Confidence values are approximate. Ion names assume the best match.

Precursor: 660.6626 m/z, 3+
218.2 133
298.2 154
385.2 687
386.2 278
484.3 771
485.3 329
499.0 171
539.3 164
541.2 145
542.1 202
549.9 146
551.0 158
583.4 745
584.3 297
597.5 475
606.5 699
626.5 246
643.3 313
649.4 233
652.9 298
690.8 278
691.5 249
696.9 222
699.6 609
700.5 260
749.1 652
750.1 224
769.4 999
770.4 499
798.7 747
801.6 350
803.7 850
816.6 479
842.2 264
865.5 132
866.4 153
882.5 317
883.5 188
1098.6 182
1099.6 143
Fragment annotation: none
Rank 1: no peptide assigned
Precursor neutral mass: 1978.966 Da

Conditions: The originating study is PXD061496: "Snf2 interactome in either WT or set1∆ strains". organism=Saccharomyces cerevisiae. Experimental condition: material: Snf2-GFP affinity purification; extract: GFP nanobody pull-down, in-gel trypsin digest. The enzyme used for digestion was trypsin. Recorded on Orbitrap Fusion. Low-resolution MS/MS; allow 0.5 m/z on fragment masses.